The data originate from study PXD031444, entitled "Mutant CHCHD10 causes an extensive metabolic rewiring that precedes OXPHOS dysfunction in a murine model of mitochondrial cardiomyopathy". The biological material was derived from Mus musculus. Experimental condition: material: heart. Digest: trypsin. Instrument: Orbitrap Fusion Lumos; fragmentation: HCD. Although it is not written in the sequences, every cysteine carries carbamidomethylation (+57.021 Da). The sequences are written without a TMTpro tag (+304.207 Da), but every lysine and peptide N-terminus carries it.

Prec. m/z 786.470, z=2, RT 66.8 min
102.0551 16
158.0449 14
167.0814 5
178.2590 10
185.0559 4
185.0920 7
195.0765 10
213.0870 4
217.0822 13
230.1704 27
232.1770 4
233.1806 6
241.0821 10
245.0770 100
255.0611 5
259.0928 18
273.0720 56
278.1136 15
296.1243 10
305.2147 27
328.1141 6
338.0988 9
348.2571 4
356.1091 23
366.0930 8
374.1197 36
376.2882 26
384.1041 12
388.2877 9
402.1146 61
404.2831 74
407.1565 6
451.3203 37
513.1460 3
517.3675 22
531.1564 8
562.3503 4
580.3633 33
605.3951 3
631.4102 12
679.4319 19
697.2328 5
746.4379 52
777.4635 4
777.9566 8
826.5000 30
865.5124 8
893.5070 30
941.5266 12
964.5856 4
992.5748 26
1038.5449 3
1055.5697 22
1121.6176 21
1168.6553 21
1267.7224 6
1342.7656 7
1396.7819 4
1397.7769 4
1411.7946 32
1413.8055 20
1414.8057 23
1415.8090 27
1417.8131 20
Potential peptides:
1) VINDFVEK 99%
Monoisotopic mass: 1570.9216 Da
Intensity explained: 44%
Bond coverage: 7 of 7
Residues the ladder does not order: none
Annotation:
- 102.0551: immonium E
- 305.2147: intact tag
- 376.2882: a1
- 404.2831: b1
- 451.3203: y1
- 517.3675: b2
- 562.3503: y2-H2O
- 580.3633: y2
- 631.4102: b3
- 679.4319: y3
- 746.4379: b4
- 777.4635: precursor-H2O++
- 777.9566: precursor-NH3++
- 826.5000: y4
- 865.5124: a5
- 893.5070: b5
- 941.5266: y5
- 964.5856: a6
- 992.5748: b6
- 1038.5449: y6-NH3
- 1055.5697: y6
- 1121.6176: b7
- 1168.6553: y7